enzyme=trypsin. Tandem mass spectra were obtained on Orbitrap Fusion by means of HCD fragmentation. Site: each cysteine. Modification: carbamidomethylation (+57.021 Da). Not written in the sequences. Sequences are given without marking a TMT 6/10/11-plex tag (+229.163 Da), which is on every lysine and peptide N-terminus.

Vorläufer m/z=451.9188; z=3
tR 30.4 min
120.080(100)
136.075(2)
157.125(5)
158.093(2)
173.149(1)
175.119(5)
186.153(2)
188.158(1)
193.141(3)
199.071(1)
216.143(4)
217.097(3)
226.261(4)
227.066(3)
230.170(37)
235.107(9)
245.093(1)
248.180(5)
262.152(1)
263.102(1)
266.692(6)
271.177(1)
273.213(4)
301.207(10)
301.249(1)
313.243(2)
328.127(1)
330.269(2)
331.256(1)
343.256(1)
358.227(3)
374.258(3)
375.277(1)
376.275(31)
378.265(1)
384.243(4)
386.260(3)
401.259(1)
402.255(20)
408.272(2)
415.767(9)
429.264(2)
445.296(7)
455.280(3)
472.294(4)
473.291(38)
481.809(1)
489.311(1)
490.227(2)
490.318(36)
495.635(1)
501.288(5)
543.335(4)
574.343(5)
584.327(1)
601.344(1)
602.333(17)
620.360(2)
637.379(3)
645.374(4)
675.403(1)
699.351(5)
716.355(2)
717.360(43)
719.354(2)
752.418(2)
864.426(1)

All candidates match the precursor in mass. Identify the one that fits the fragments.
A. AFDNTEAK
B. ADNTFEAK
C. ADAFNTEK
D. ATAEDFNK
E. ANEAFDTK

D.

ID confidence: near certain, 99%
Matched peaks:
376.275	y1
490.318	y2
637.379	y3
752.418	y4
301.207	b1
402.255	b2
473.291	b3
602.333	b4
717.360	b5
864.426	b6
620.360	y3-NH3
384.243	b2-H2O
455.280	b3-H2O
584.327	b4-H2O
699.351	b5-H2O
273.213	a1
374.258	a2
445.296	a3
574.343	a4
235.107	internal DF-CO
263.102	internal DF
120.080	immonium F
230.170	whole tag